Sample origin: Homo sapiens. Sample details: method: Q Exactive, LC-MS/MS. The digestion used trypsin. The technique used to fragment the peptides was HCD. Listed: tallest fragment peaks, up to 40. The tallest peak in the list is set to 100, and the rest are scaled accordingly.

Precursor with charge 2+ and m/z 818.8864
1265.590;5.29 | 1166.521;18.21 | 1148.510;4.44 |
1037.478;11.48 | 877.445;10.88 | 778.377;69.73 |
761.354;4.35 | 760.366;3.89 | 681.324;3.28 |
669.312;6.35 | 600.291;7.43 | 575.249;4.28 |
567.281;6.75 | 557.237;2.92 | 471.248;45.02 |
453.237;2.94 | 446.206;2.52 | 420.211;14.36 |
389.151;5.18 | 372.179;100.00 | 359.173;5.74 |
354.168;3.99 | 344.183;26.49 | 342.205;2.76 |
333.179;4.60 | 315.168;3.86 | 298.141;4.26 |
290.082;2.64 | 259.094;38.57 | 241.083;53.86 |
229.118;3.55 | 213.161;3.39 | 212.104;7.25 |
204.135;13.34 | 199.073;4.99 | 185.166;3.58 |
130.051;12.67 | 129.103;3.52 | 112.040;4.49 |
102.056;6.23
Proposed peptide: (carb)-SQLVEC(cam)VPNFSEGK
Confidence in the match: fairly high
Alternatives: nothing close
Modified residues: carbamylation on the N-terminus and carbamidomethylation on C6 | Chemical formula: C69H109N19O25S | Monoisotopic mass: 1635.7563 Da | Share of listed intensity explained: 42% | Protein match: Formimidoyltransferase-cyclodeaminase (FTCD, O95954) | Location: 2-15 | Species: Homo sapiens | Measured neutral mass: 1635.758 Da | Residues whose order the peaks leave open: S1-L3, G13-K14
Peak labels:
mz,ion
778.377,y7+
1166.521,y10+
420.211,y4+
204.135,y2+
1037.478,y9+
877.445,y8+
212.104,int. PN
567.281,y5+
102.056,imm E
359.173,int. PNF
1265.590,y11+
389.151,int. VEC(cam)
333.179,y3+
1148.510,y10-H2O+
761.354,y7-NH3+
575.249,y10-NH3++
760.366,y7-H2O+
315.168,y3-H2O+
185.166,int. LV-CO
229.118,int. VE
129.103,y1-H2O+
213.161,int. LV
681.324,y6+
342.205,int. LVE
290.082,int. EC(cam)
446.206,int. PNFS